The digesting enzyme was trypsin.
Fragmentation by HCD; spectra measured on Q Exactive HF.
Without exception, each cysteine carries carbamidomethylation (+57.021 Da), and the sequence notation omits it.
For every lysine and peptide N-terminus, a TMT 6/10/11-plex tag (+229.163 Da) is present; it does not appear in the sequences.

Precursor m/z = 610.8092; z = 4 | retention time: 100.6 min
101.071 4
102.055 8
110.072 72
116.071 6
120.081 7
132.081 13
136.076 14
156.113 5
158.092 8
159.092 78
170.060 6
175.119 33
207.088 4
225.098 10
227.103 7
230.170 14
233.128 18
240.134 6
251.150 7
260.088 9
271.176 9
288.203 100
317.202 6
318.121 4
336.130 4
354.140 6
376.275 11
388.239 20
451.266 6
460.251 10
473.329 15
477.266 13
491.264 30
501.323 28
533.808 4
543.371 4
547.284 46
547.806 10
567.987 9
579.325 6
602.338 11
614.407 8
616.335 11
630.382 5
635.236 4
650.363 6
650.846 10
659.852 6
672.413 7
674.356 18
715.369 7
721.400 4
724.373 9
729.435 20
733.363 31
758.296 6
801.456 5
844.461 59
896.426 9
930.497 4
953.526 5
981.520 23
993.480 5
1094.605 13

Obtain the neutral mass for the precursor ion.
First m/z − 1.00728, then × 4: 2439.208 Da.

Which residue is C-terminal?
Arginine (R)

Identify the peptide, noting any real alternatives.
SALLDDHLHSEPYWSGDLR
ID confidence: confident, 99%
Other candidates: none

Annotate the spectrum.
102.055 immonium E, 110.072 immonium H, 136.076 immonium Y, 158.092 y1-NH3, 159.092 immonium W, 175.119 y1, 207.088 internal-HS-H2O, 225.098 internal-HS, 227.103 internal-EP, 230.170 cleaved tag, 251.150 internal-HL, 260.088 internal-SGD, 271.176 y2-NH3, 288.203 y2, 317.202 b1, 336.130 internal-HSE-H2O, 354.140 internal-HSE, 388.239 b2, 460.251 y4, 473.329 a3, 491.264 b7^2, 501.323 b3, 547.284 y5, 547.806 b8^2, 614.407 b4, 616.335 b9^2, 650.846 b10-H2O^2, 659.852 b10^2, 715.369 b11-H2O^2, 724.373 b11^2, 729.435 b5, 733.363 y6, 844.461 b6, 896.426 y7, 953.526 a7, 981.520 b7, 993.480 y8, 1094.605 b8

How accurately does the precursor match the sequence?
A theoretical m/z of 610.8078 puts the error at +2.3 ppm.

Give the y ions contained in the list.
y1, y2, y4, y5, y6, y7 and y8.

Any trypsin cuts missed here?
None present.